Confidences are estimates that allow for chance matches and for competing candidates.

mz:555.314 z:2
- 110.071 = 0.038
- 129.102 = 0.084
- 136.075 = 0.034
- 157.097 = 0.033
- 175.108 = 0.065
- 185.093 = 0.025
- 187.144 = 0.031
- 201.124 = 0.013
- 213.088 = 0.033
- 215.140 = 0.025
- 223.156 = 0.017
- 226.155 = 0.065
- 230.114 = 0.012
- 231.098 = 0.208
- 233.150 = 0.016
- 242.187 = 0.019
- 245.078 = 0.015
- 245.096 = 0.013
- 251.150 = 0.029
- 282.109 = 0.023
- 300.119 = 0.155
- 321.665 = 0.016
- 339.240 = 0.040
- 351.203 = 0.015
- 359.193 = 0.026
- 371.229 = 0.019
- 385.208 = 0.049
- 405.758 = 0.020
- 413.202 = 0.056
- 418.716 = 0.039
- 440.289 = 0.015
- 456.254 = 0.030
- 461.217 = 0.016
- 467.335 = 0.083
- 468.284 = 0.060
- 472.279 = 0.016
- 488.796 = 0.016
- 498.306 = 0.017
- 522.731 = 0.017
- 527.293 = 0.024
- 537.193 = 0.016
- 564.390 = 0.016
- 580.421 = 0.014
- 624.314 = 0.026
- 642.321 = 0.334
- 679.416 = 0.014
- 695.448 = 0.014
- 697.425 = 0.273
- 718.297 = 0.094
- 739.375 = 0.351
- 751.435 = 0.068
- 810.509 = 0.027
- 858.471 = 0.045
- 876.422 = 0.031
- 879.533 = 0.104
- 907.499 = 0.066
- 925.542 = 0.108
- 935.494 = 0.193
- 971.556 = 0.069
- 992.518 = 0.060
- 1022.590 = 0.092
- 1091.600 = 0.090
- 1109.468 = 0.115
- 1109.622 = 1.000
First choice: SPDLPKLKPD (high, 99%)
Modified residues: none | Molecular formula: C50H84N12O16 | Theoretical neutral mass: 1108.6128 Da | Bond coverage: 8 of 9 | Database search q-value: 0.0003 | Species: Bos taurus | Precursor neutral mass: 1108.613 Da
Fragment ions: precursor 1109.622; y6 697.425; y2 231.098; b3 300.119; y8 925.542; b8 879.533; y9 1022.590; int. PKLK 467.335; b7 751.435; b4 413.202; a4 385.208; int. LPK 339.240; y2-H2O 213.088; a2 157.097; y7 810.509; y3 359.193; b2 185.093; b3-H2O 282.109; y7++ 405.758; b9++ 488.796; y4 472.279; int. PKLKP 564.390; y6-H2O 679.416
Looks chimeric with: RLQEDPPVGV (2+), giving y2 175.108; y4 371.229; y5 468.284; b4 527.293; b5 642.321; b6 739.375; b8 935.494; b9 992.518

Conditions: Sample species: Homo sapiens. The sample: material: primary tumor tissue (rectum); clinical group: rectum adenocarcinoma; extract: HLA class I peptides (W6/32 immunoprecipitation). Protease treatment was omitted before the peptides were measured. Tandem mass spectra were obtained on Orbitrap Ascend.